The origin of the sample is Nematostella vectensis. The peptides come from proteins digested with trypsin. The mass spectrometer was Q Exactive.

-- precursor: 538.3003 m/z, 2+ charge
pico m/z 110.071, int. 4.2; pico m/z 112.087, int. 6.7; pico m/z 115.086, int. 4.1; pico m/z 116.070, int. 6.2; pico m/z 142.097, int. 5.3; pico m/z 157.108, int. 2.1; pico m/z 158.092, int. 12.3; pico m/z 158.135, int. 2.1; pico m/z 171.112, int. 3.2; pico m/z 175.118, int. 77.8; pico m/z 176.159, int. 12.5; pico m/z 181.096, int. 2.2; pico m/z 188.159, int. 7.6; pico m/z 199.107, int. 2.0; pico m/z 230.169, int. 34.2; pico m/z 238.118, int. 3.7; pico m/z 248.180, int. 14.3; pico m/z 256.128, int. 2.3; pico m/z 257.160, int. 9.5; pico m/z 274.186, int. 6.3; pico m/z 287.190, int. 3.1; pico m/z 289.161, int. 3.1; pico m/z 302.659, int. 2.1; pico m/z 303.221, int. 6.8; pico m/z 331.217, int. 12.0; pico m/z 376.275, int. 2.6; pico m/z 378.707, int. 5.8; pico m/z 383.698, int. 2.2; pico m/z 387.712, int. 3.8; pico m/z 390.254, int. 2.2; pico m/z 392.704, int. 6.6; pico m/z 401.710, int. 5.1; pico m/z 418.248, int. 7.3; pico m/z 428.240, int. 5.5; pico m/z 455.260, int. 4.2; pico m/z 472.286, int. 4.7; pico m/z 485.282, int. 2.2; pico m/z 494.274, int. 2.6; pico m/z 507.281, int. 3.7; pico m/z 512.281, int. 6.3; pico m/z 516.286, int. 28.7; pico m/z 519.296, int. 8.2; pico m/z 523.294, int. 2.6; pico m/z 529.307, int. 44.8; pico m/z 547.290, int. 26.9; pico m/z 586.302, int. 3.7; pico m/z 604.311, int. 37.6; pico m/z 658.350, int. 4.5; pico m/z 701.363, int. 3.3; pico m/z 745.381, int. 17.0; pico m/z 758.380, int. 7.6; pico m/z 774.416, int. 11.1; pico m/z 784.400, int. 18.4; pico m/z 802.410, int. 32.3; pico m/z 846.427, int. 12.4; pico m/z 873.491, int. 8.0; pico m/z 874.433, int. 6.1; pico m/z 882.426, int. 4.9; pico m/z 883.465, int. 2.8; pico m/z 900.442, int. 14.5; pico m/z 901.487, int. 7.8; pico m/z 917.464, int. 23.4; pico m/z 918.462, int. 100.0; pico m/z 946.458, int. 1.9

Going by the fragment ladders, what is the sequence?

The precursor has m/z 538.3003 and charge 2+, which gives a neutral mass of 1074.586 Da.

From a start of water plus a proton (19.018), the y ions read from the C-terminal end:
y1 175.118: +156.100 = R
y2 274.186: +99.068 = V
y4 472.286: +198.100 = a gap, perhaps P + T
y5 529.307: +57.021 = G
y6 658.350: +129.043 = E
y7 745.381: +87.031 = S
Last y -> MH+ (whole peptide): 330.21 = T with the terminal +229.16

Reading from the N-terminal end, the b series starts at a proton (1.007):
b1 331.217: +330.210 = T with the terminal +229.16
b2 418.248: +87.031 = S
b3 547.290: +129.042 = E
b4 604.311: +57.021 = G
b5 701.363: +97.052 = P
b6 802.410: +101.047 = T
b7 901.487: +99.077 = V
Beyond the last b ion, up to the whole peptide (MH+, less water): 156.10 = R

Calculated mass 1074.587 Da; matched peptide [TMT6plex]-TSEGPTVR.

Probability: 0.99
Peak labels: 175.118: y1, 274.186: y2, 472.286: y4, 529.307: y5, 658.350: y6, 745.381: y7, 331.217: b1, 418.248: b2, 547.290: b3, 604.311: b4, 701.363: b5, 802.410: b6, 901.487: b7, 157.108: y1-H2O, 158.092: y1-NH3, 257.160: y2-NH3, 455.260: y4-NH3, 512.281: y5-NH3, 586.302: b4-H2O, 784.400: b6-H2O, 883.465: b7-H2O, 303.221: a1, 390.254: a2, 519.296: a3, 774.416: a6, 171.112: internal PT-CO, 181.096: internal PT-H2O, 199.107: internal PT, 238.118: internal GPT-H2O, 256.128: internal GPT, 112.087: imm R-NH3, 230.169: whole tag